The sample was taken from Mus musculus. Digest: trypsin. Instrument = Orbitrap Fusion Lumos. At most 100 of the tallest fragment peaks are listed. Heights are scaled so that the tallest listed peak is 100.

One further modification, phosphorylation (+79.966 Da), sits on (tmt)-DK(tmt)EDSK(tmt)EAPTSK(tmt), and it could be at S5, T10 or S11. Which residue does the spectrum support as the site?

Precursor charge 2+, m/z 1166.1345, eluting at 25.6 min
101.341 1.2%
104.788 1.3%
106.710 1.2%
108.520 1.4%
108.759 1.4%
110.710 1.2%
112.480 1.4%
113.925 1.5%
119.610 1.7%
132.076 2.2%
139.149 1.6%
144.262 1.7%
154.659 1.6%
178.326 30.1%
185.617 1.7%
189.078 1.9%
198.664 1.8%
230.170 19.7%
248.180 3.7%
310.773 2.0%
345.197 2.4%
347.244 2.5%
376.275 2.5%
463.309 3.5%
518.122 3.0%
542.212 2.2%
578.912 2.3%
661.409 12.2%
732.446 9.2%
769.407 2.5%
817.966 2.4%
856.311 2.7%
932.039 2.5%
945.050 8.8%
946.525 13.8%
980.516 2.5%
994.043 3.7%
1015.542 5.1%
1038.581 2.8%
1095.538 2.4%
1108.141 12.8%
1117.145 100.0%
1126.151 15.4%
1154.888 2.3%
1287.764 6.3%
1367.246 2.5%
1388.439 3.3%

Modified at S5: (tmt)-DK(tmt)EDS(ph)K(tmt)EAPTSK(tmt). S5, not T10, is consistent with y4 at 661.409 and y5 at 732.446. The ion evidence from y2 at 463.309, y4 at 661.409 and y5 at 732.446 matches a modified S5 and not a modification on S11.

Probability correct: 0.99
Explained peaks:
| m/z | ion |
|---|---|
| 230.170 | tag ion |
| 345.197 | b1 |
| 376.275 | y1 |
| 463.309 | y2 |
| 661.409 | y4 |
| 732.446 | y5 |
| 945.050 | y11-H3PO4++ |
| 946.525 | b4 |
| 994.043 | y11++ |
| 1015.542 | b5-H3PO4 |
| 1117.145 | p-H3PO4++ |
| 1287.764 | y8-H3PO4 |